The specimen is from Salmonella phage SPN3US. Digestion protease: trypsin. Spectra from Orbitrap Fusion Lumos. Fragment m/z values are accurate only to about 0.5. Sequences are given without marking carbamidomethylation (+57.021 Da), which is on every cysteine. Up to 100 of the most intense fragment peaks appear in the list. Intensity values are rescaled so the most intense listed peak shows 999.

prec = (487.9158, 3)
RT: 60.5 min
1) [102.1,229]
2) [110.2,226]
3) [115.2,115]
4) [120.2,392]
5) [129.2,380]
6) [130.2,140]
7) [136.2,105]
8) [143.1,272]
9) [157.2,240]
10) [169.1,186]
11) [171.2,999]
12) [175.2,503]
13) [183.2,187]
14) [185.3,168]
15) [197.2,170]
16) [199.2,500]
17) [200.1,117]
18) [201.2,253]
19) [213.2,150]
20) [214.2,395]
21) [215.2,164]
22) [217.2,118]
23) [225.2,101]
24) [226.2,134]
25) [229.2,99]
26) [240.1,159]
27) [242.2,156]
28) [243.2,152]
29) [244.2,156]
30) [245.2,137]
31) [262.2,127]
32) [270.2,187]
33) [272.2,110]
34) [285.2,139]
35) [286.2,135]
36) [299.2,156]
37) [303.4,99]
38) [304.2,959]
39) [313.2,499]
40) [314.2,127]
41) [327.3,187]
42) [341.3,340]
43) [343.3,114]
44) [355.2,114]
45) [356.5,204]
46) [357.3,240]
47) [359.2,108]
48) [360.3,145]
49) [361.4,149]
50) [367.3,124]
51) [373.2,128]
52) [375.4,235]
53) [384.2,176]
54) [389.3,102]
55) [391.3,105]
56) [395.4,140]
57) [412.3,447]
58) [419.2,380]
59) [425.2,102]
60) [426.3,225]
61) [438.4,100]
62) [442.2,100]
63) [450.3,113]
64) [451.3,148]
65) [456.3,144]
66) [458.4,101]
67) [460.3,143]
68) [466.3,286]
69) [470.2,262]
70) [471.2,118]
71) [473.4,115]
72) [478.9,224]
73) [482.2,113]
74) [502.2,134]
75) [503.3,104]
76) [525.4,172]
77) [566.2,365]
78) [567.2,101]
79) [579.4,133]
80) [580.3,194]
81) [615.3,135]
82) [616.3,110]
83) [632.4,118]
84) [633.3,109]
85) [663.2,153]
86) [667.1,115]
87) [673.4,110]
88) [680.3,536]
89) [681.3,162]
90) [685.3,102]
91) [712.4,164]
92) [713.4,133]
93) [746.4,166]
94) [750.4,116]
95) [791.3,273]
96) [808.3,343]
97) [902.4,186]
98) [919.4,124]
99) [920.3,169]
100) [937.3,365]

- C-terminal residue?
  Arginine, R.

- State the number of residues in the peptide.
  13 residues in total.

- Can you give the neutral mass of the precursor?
  The m/z less the proton mass (1.00728), all multiplied by 3, is 1460.726 Da.

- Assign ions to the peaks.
  171.2 a2; 304.2 y2; 680.3 y5; 175.2 y1; 199.2 b2; 313.2 a4; 412.3 b5; 120.2 imm. F; 419.2 y3; 566.2 y4; 937.3 y7; 808.3 y6; 341.3 b4; 157.2 y1-H2O; 270.2 b3; 525.4 b6; 681.3 y5 isotope; 242.2 a3; 632.4 y11++; 567.2 y4 isotope

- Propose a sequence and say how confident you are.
  VVAAAIEQNFDER
Assignment confidence: 0.99

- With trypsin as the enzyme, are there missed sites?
  Missed cleavages: none.

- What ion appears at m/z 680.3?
  The ion y5 accounts for m/z 680.3: the last 5 residues (NFDER), charge 1+.